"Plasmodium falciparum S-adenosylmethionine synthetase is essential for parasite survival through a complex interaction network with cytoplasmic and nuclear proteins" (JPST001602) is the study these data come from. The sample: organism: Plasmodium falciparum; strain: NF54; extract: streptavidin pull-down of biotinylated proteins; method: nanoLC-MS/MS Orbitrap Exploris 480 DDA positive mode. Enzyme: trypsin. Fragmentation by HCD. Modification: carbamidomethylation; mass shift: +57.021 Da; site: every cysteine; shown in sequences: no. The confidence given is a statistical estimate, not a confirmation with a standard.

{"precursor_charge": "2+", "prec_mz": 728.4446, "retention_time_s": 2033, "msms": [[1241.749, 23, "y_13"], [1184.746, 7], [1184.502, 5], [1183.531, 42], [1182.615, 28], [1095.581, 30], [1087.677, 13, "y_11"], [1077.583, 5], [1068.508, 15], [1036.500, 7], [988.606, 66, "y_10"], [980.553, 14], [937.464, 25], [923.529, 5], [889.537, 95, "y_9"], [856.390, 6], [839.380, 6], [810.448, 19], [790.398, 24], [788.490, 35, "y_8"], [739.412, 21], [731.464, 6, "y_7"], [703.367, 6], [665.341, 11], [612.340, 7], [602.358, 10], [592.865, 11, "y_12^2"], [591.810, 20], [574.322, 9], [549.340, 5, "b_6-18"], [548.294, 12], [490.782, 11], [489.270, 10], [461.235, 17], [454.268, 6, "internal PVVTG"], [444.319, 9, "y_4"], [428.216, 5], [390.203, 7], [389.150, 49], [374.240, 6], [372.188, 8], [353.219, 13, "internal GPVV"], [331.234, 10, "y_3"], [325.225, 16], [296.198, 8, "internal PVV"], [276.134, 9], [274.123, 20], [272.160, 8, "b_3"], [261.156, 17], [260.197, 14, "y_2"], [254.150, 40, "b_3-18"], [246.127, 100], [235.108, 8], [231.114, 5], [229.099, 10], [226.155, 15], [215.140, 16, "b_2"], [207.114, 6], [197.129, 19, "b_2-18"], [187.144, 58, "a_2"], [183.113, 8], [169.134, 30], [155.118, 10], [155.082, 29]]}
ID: TLGPVVTGTSVIAIK (prob. 0.99)
Modified residues: none
Explained intensity: 39%
Cleavages seen: 10 of 14
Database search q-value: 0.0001
Order not shown by the fragments: T1-L2, T9-V11, I14-K15
Likely also present: CLDMFSELAENK/2 at m/z 728.83, with y_2 261.156, b_2 274.123, b_3 389.150, y_4 461.235, y_5 574.322, y_6 703.367, y_7 790.398, y_8 937.464, y_9 1068.508, y_10 1183.531